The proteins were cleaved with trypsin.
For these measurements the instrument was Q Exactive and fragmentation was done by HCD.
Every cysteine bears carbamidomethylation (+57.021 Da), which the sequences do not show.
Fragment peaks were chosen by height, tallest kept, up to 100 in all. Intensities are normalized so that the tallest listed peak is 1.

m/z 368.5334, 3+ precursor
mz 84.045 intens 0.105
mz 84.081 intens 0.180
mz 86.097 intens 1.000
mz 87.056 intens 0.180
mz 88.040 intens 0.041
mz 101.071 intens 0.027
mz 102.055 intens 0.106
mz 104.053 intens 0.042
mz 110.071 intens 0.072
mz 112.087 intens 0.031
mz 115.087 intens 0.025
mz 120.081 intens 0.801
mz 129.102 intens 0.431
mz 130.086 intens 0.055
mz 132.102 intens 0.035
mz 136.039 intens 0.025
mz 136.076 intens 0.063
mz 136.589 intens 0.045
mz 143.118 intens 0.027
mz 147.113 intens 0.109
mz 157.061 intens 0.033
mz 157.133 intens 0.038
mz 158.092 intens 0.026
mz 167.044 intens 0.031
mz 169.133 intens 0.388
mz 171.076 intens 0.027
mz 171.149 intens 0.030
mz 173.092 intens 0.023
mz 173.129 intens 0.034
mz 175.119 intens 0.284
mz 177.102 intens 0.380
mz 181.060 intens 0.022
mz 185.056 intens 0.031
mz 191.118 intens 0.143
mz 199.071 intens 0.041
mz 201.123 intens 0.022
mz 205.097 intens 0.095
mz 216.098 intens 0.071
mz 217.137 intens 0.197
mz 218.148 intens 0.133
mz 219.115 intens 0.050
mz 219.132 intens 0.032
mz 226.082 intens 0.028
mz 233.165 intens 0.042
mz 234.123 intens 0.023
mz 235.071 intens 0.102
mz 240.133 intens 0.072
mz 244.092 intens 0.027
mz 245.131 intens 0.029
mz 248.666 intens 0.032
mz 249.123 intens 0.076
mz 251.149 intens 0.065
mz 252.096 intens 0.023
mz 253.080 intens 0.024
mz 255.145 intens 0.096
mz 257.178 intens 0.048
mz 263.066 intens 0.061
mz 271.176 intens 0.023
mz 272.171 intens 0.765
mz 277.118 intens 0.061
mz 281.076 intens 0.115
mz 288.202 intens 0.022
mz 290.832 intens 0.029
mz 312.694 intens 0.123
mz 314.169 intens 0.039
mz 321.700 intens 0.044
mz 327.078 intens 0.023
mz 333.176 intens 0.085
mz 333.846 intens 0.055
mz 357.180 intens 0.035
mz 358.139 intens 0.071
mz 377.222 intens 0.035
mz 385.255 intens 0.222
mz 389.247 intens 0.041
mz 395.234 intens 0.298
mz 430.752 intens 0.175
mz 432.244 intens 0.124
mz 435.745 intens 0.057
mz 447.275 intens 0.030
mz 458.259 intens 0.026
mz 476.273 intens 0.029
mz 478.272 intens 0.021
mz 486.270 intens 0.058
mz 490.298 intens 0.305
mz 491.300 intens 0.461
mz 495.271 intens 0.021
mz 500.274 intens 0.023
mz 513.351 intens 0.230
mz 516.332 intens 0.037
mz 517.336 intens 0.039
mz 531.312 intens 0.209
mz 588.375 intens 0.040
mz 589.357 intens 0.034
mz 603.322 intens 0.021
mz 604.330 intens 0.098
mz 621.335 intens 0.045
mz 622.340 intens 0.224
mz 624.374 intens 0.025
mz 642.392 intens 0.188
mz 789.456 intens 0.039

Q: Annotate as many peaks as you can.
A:
175.12  y1 +R
272.17  y2 +P
136.59  y2(2+)
385.26  y3 +L
513.35  y4 +K
257.18  y4(2+)
642.39  y5 +E
321.70  y5(2+)
789.46  y6 +F
395.23  y6(2+)
430.75  y7(2+) +A
495.27  y8(2+) +E
244.09  b2 +NE
158.09  y1-NH3
255.15  y2-NH3
248.67  y4-NH3(2+)
312.69  y5-H2O(2+)
486.27  y8-H2O(2+)
226.08  b2-H2O
87.06  a1
216.10  a2
249.12  int. FE-CO
277.12  int. FE
84.05  Imm-E-H2O
84.08  Imm-K-NH3
86.10  Imm-L/I
102.06  Imm-E
112.09  Imm-R-NH3
120.08  Imm-F

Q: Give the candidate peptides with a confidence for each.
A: NEAFEKLPR (prob. 0.99)

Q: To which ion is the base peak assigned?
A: The annotation at m/z 86.097 is Imm-L/I, which stands for the immonium ion of leucine or isoleucine.

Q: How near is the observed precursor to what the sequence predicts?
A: Referenced to the computed m/z of 368.5330, the error is +1.1 ppm.

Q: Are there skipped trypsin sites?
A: Missed after K6; count 1.

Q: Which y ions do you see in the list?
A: y1, y2, y3, y4, y5, y6, y7 and y8.